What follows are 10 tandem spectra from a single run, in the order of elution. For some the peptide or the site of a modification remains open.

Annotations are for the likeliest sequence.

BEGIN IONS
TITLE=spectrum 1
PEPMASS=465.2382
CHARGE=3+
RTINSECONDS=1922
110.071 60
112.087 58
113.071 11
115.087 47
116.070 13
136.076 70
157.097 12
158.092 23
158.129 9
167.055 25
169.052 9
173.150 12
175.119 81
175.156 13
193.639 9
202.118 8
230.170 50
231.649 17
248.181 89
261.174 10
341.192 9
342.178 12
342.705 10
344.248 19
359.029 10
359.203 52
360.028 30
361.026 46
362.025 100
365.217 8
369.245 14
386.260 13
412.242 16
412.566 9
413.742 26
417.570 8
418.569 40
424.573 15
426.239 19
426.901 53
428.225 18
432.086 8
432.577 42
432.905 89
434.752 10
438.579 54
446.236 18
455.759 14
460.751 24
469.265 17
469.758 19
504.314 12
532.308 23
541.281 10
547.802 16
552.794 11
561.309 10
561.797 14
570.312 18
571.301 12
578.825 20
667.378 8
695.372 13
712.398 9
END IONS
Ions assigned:
ion	m/z
immonium R-NH3	112.087
immonium Y	136.076
y(1)-NH3	158.092
y(1)	175.119
b(1)(2+)	193.639
intact tag	230.170
y(3)-H2O	341.192
y(3)-NH3	342.178
y(3)	359.203
b(4)-NH3(2+)	426.239
y(4)-H3PO4	428.225
precursor-H3PO4(3+)	432.577
b(4)(2+)	434.752
b(5)-H3PO4(2+)	469.265
b(2)-NH3	532.308
b(7)-H3PO4(2+)	561.309
b(3)-NH3	695.372
b(3)	712.398
Best match: [TMT6plex]-RYYRS[Phospho]PSR, near certain

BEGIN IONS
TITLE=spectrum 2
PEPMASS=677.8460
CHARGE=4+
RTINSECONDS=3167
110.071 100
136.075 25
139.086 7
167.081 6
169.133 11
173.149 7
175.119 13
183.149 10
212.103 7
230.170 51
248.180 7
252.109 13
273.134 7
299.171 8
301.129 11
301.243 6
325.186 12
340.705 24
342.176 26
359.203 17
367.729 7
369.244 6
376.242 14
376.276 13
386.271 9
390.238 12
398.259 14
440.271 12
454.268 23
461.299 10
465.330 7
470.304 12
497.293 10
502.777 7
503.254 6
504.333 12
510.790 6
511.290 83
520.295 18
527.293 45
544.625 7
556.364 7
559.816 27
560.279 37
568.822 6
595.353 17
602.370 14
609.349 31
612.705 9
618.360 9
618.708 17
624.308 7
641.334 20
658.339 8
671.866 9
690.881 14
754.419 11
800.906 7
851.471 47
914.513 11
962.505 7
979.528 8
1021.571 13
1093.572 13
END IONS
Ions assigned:
ion	m/z
immonium H	110.071
immonium Y	136.075
y(1)	175.119
int NP	212.103
intact tag	230.170
int HN	252.109
int YH-CO	273.134
int YH	301.129
int PLN	325.186
b(5)-H3PO4(2+)	340.705
y(3)-NH3	342.176
y(3)	359.203
b(1)	386.271
b(6)-H3PO4(2+)	390.238
b(7)-H3PO4(2+)	454.268
b(7)(2+)	503.254
b(8)-H3PO4(2+)	511.290
y(5)	527.293
b(9)-H3PO4(2+)	559.816
b(8)(2+)	560.279
b(10)-H3PO4(2+)	609.349
y(6)-NH3	624.308
y(6)	641.334
b(10)(2+)	658.339
b(11)-H3PO4(2+)	690.881
y(7)	754.419
y(8)	851.471
y(9)-NH3	962.505
y(9)	979.528
b(8)-H3PO4	1021.571
y(10)	1093.572
Best match: [TMT6plex]-RPAGS[Phospho]VQNPVYHNQPLNPAPSR, near certain

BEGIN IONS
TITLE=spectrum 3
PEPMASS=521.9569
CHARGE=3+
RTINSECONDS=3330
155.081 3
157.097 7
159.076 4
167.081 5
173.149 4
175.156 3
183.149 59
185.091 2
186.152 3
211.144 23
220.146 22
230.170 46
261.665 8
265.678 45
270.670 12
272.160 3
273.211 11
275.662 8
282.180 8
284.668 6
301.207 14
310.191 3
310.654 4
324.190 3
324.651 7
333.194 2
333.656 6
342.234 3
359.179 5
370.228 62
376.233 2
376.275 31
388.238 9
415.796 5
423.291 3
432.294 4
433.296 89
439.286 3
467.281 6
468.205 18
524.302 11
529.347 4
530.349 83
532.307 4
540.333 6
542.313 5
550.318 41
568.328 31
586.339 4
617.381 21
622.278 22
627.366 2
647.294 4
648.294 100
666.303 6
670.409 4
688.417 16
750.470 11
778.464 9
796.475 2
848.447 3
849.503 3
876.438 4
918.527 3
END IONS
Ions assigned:
ion	m/z
intact tag	230.170
y(3)(2+)	265.678
y(1)	376.275
y(2)	433.296
y(3)	530.349
y(5)-H3PO4	670.409
b(7)-H2O	778.464
b(7)	796.475
Best match: [Acetyl]-LSEVLLVS[Phospho]APGK[TMT6plex], toss-up; else [Acetyl]-LS[Phospho]EVLLVSAPGK[TMT6plex], long shot

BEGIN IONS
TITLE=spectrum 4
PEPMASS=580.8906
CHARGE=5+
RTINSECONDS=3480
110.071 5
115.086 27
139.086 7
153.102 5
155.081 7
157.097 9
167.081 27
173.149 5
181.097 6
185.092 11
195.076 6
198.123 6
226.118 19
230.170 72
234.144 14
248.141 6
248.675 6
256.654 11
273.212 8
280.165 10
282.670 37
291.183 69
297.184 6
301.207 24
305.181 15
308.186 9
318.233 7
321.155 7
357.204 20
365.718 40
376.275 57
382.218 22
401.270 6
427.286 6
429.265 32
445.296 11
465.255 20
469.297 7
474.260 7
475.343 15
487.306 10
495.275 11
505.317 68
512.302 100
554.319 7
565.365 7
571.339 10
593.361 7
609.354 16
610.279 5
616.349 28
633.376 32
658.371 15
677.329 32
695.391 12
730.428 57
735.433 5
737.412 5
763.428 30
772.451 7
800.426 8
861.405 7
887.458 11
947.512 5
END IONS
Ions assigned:
ion	m/z
int PG	155.081
int PS-CO	157.097
int PS-H2O	167.081
int PS	185.092
int PQ-CO	198.123
int PQ	226.118
intact tag	230.170
a(1)	273.212
b(1)	301.207
y(3)-H2O(2+)	308.186
y(4)-NH3(2+)	357.204
y(4)(2+)	365.718
y(1)	376.275
a(2)	401.270
int SK[TMT6plex]-H2O	427.286
b(2)	429.265
int SK[TMT6plex]	445.296
y(2)-H2O	487.306
y(2)	505.317
b(3)-H3PO4	512.302
b(4)-H3PO4	609.354
b(3)	610.279
y(3)-NH3	616.349
y(3)	633.376
y(4)	730.428
b(6)-H3PO4	763.428
b(6)	861.405
b(8)-H3PO4	947.512
Best match: [TMT6plex]-AQT[Phospho]PPGPSLSGSK[TMT6plex]S[Phospho]PC[Carbamidomethyl]PQEK[TMT6plex], toss-up; else [TMT6plex]-AQT[Phospho]PPGPSLS[Phospho]GSK[TMT6plex]SPC[Carbamidomethyl]PQEK[TMT6plex], long shot; else [TMT6plex]-AQT[Phospho]PPGPSLSGS[Phospho]K[TMT6plex]SPC[Carbamidomethyl]PQEK[TMT6plex], long shot

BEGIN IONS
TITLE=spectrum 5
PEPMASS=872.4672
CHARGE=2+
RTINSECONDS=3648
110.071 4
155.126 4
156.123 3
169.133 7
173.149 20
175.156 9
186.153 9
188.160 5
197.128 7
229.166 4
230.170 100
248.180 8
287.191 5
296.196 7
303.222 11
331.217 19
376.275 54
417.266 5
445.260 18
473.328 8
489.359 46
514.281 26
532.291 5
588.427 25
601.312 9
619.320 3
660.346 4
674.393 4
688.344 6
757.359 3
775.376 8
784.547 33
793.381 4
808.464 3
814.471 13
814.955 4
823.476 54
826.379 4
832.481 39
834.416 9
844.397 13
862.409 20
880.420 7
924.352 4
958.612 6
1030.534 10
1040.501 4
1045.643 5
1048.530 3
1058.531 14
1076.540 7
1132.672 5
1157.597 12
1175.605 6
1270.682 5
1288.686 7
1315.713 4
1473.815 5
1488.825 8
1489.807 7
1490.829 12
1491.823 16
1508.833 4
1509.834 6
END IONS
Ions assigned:
ion	m/z
int PV-CO	169.133
int PV	197.128
intact tag	230.170
int PVV	296.196
a(1)	303.222
b(1)	331.217
y(1)	376.275
a(2)	417.266
b(2)	445.260
y(2)	489.359
b(3)-H3PO4	514.281
y(3)	588.427
b(4)-H3PO4	601.312
b(5)-H3PO4	688.344
b(6)-H3PO4	775.376
y(5)	784.547
precursor-H3PO4(2+)	823.476
b(7)-H3PO4	862.409
y(7)	958.612
y(8)	1045.643
b(9)-H3PO4	1058.531
y(9)	1132.672
b(10)-H3PO4	1157.597
b(11)-H3PO4	1270.682
Best match: [TMT6plex]-TNS[Phospho]SSSSPVVLK[TMT6plex], toss-up; else [TMT6plex]-TNSS[Phospho]SSSPVVLK[TMT6plex], long shot; else [TMT6plex]-TNSSS[Phospho]SSPVVLK[TMT6plex], long shot

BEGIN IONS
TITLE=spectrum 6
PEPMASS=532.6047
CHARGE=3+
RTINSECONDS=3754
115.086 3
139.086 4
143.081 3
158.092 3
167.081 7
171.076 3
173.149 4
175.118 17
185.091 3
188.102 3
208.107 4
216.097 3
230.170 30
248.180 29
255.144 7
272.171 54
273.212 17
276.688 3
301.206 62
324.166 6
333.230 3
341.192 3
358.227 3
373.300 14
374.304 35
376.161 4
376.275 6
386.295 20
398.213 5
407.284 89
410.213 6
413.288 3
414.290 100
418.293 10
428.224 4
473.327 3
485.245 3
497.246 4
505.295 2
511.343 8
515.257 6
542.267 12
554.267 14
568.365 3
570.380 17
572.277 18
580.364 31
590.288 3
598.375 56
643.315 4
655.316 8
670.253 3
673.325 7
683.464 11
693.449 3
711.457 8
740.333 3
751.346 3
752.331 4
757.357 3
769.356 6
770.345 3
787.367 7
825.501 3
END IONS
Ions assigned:
ion	m/z
y(1)-NH3	158.092
int PS-H2O	167.081
y(1)	175.118
int PS	185.091
int NT-CO	188.102
int NT	216.097
intact tag	230.170
y(2)-NH3	255.144
y(2)	272.171
a(1)	273.212
b(1)	301.206
y(3)-H3PO4	341.192
a(2)	386.295
b(2)	414.290
y(4)-H3PO4	428.224
b(3)	511.343
y(5)-H3PO4	515.257
a(4)	570.380
y(6)-H3PO4	572.277
b(4)-H2O	580.364
b(4)	598.375
y(6)	670.253
y(7)-H3PO4	673.325
a(5)	683.464
b(5)-H2O	693.449
b(5)	711.457
y(8)-H3PO4	787.367
b(6)	825.501
Best match: [TMT6plex]-ALPSLNTGSSS[Phospho]PR, very likely

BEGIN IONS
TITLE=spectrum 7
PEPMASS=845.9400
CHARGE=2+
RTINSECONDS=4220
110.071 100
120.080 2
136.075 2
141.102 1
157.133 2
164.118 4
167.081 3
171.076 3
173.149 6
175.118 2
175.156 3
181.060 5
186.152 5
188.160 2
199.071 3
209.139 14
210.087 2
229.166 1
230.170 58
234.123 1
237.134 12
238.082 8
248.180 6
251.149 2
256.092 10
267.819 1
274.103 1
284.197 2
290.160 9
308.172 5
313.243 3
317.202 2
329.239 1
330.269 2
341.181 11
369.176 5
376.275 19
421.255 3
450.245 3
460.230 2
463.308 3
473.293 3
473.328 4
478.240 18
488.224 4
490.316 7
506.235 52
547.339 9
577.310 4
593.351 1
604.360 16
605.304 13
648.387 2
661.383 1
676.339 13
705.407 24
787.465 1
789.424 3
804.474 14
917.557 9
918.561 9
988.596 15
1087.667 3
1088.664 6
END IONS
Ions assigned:
ion	m/z
immonium H	110.071
b(2)-H3PO4	199.071
int HV-CO	209.139
intact tag	230.170
int HV	237.134
int IH	251.149
b(3)-H3PO4	256.092
int VAL	284.197
int GIH	308.172
b(4)-H3PO4	369.176
y(1)	376.275
int IHVA	421.255
y(2)-NH3	473.293
y(2)	490.316
b(5)-H3PO4	506.235
y(3)	547.339
y(4)	604.360
b(6)-H3PO4	605.304
b(7)-H3PO4	676.339
y(5)	705.407
b(8)-H3PO4	789.424
y(6)	804.474
y(7)	917.557
y(7)+i	918.561
y(8)	988.596
y(9)	1087.667
Best match: [Acetyl]-S[Phospho]SGIHVALVTGGNK[TMT6plex], likely; else [Acetyl]-SS[Phospho]GIHVALVTGGNK[TMT6plex], long shot

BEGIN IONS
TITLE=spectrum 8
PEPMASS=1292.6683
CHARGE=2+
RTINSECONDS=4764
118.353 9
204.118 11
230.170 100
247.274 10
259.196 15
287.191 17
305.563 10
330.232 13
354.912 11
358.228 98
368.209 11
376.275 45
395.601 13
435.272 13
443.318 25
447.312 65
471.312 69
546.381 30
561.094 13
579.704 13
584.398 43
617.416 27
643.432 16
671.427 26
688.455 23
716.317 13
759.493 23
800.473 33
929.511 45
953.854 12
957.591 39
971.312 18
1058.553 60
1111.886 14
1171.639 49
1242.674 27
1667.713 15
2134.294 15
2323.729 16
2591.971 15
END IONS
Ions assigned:
ion	m/z
intact tag	230.170
a(1)	259.196
b(1)	287.191
a(2)	330.232
b(2)	358.228
y(1)	376.275
a(3)	443.318
y(2)	447.312
b(3)	471.312
y(3)	546.381
b(4)	584.398
y(4)	617.416
a(5)	643.432
b(5)	671.427
y(5)	688.455
y(6)	759.493
b(6)	800.473
b(7)	929.511
y(8)	957.591
b(8)	1058.553
b(9)	1171.639
b(10)	1242.674
Best match: [TMT6plex]-GAILSEEELAAM[Oxidation]S[Phospho]PTAAAVAK[TMT6plex], near certain

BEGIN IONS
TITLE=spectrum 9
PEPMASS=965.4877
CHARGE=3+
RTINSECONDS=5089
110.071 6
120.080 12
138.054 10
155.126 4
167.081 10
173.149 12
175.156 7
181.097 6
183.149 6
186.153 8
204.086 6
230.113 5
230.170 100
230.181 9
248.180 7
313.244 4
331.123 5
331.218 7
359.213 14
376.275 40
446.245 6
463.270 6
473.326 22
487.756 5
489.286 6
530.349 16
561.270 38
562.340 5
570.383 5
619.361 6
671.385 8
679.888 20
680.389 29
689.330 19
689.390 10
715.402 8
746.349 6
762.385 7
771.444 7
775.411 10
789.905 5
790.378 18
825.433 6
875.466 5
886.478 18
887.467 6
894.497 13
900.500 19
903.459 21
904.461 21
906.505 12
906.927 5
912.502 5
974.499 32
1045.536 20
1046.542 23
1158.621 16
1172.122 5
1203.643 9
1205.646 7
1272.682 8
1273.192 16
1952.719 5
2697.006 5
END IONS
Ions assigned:
ion	m/z
intact tag	230.170
int SDQ	331.123
a(1)	331.218
b(1)	359.213
y(1)	376.275
b(2)	446.245
b(3)	561.270
y(3)	562.340
y(4)	619.361
y(9)-H3PO4(2+)	679.888
y(9)-H3PO4(2+)+i	680.389
b(4)	689.330
a(5)	762.385
y(6)-H3PO4	775.411
b(5)	790.378
a(6)	875.466
b(6)	903.459
y(7)-H3PO4	904.461
b(7)	974.499
b(8)	1045.536
b(15)-NH3(2+)	1046.542
b(9)	1158.621
Best match: [TMT6plex]-ESDQTLAALLS[Phospho]PK[TMT6plex]ESS[Phospho]GGEK[TMT6plex], toss-up; else [TMT6plex]-ESDQTLAALLS[Phospho]PK[TMT6plex]ES[Phospho]SGGEK[TMT6plex], toss-up

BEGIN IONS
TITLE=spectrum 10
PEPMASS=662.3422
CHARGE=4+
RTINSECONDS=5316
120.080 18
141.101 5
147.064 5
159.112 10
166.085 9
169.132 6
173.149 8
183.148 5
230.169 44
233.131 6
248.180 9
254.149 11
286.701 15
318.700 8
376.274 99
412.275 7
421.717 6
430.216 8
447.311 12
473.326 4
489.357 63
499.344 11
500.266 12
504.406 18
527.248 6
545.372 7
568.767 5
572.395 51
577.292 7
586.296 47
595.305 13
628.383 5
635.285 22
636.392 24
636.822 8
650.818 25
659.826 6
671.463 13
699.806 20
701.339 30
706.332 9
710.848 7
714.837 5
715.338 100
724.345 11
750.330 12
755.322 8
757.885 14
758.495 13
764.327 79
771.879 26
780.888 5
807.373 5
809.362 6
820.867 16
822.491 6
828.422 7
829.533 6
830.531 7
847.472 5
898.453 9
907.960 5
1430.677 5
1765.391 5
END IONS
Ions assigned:
ion	m/z
intact tag	230.169
y(3)-CH4SO(2+)	286.701
y(3)(2+)	318.700
y(1)	376.274
b(6)-H3PO4(2+)	421.717
y(2)	489.357
b(3)-H3PO4	500.266
b(7)(2+)	527.248
b(8)-H2O(2+)	568.767
y(3)-CH4SO	572.395
b(9)-H3PO4(2+)	586.296
b(9)(2+)	635.285
y(3)	636.392
b(10)-H3PO4(2+)	650.818
y(4)-CH4SO	671.463
b(10)(2+)	699.806
b(11)-H3PO4(2+)	715.338
b(11)-H2O(2+)	755.322
y(5)-CH4SO	758.495
b(11)(2+)	764.327
b(12)-H3PO4(2+)	771.879
b(12)(2+)	820.867
y(5)	822.491
b(13)-H3PO4(2+)	828.422
y(6)-CH4SO	829.533
y(6)-CH4SO+i	830.531
Best match: [TMT6plex]-S[Phospho]NSGRELTDEEILASVM[Oxidation]IK[TMT6plex], toss-up; else [TMT6plex]-SNS[Phospho]GRELTDEEILASVM[Oxidation]IK[TMT6plex], long shot

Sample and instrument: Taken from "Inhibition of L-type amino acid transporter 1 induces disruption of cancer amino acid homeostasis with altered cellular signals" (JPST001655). In terms of species, the sample is from Homo sapiens. Phosphoproteomics of three human biliary tract cancer cell lines treated briefly with the LAT1 inhibitor JPH203 versus untreated controls. Cells were treated for 15 or 30 minutes to find immediate phosphorylation signaling changes. The sample: material: biliary tract cancer cells; strain: KKU-100; time: 15 min; extract: Fe(III)-IMAC phosphopeptide enrichment. The protein sample was treated with trypsin for digestion. Acquisition instrument: Q Exactive.